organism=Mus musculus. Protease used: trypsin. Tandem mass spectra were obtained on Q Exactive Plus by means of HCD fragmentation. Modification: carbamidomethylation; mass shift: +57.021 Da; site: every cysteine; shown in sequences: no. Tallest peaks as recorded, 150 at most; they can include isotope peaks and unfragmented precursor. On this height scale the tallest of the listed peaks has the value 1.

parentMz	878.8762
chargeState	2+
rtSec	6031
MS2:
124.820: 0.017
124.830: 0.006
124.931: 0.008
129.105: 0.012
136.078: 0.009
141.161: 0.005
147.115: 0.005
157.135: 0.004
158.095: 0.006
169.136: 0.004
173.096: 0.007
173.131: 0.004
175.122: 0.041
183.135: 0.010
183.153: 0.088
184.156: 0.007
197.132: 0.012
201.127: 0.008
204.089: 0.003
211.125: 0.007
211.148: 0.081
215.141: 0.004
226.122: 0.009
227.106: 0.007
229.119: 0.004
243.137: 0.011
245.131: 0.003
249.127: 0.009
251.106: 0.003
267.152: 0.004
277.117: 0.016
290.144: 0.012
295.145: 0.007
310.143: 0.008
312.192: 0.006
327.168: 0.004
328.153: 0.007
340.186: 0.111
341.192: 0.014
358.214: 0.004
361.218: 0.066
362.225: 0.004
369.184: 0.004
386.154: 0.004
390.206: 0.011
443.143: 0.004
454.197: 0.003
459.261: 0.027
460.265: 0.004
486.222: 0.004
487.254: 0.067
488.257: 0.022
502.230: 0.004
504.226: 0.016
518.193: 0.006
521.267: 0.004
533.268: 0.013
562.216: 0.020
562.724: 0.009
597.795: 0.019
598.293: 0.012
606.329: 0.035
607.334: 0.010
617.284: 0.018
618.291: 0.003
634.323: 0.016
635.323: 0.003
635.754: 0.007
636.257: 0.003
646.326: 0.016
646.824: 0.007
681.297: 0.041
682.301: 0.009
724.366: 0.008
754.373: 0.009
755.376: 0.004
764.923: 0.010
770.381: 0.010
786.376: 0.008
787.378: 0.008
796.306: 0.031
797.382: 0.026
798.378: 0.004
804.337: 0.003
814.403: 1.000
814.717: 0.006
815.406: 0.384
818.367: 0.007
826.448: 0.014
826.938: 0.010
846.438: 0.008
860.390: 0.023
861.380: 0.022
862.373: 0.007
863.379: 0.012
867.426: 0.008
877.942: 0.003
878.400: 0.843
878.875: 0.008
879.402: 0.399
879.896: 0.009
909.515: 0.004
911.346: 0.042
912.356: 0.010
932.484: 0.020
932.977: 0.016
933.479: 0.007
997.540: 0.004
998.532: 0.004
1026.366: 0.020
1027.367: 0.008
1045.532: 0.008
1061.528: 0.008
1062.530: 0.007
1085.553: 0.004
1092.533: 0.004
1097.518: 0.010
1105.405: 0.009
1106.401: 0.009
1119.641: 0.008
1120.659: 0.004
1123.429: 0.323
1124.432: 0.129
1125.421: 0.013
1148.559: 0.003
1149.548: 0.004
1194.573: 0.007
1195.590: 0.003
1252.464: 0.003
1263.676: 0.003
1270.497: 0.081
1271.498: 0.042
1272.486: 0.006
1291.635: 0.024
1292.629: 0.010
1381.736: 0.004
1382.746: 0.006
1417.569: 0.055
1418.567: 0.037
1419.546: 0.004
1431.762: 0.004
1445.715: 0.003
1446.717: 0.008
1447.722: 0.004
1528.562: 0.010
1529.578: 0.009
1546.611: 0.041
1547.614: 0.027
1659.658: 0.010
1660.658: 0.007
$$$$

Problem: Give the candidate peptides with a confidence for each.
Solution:
- PLEFFPDDDCTSSAR | very high

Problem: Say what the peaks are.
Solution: 158.095 y1-NH3+; 175.122 y1+; 183.153 a2+; 184.156 a2+ 13C; 211.148 b2+; 277.117 internal EF; 295.145 internal FF; 312.192 a3+; 340.186 b3+; 341.192 b3+ 13C; 443.143 internal PDDD; 459.261 a4+; 460.265 a4+ 13C; 487.254 b4+; 488.257 b4+ 13C; 521.267 y5+; 562.216 y10++; 606.329 a5+; 607.334 a5+ 13C; 634.323 b5+; 635.323 b5+ 13C; 635.754 y11++; 636.257 y11++ 13C; 681.297 y6+; 682.301 y6+ 13C; 878.875 precursor++; 911.346 y8+; 912.356 y8+ 13C; 1026.366 y9+; 1027.367 y9+ 13C; 1105.405 y10-H2O+; 1106.401 y10-H2O+ 13C; 1123.429 y10+; 1124.432 y10+ 13C; 1270.497 y11+; 1271.498 y11+ 13C; 1417.569 y12+; 1418.567 y12+ 13C; 1546.611 y13+; 1547.614 y13+ 13C

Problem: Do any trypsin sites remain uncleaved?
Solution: No.

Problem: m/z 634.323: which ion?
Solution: You are looking at b5+ at m/z 634.323, which corresponds to the first 5 residues (PLEFF), charge 1+.